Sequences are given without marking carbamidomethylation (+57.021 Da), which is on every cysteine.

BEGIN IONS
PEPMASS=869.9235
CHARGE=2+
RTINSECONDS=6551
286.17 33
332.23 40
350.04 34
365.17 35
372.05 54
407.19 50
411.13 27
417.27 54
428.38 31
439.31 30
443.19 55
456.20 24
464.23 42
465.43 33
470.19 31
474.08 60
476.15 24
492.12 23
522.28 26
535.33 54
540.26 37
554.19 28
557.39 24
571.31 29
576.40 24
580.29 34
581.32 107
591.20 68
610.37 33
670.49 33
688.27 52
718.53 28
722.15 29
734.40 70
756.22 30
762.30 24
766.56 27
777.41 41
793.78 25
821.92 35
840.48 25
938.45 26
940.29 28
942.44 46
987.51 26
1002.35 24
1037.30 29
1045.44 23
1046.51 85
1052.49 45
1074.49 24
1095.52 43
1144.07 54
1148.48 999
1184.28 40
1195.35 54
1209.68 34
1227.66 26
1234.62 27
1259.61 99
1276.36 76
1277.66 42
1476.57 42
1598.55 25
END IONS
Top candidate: YVSLQPSTESAENWK
Match probability: 0.99
Other candidates: none in contention
Modifications: none; Molecular formula: C77H115N19O27; Calculated mass: 1737.8210 Da; Bond coverage: 5 of 14
Peaks accounted for:
b3: 350.04
b5: 591.20
b6: 688.27
y6: 734.40
b9-H2O: 987.51
b10-H2O: 1074.49
y10: 1148.48
y11-NH3: 1259.61
y13: 1476.57

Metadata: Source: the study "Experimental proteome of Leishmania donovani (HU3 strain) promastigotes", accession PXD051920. The sample originates from Leishmania donovani. Sample conditions: strain: HU3; material: promastigote cells; time: mid-logarithmic growth phase; medium: RPMI with 10% fetal bovine serum and hemin. Peptides were generated by digestion with trypsin. Source instrument: LTQ Orbitrap Velos. Fragment tolerance: 0.5 m/z.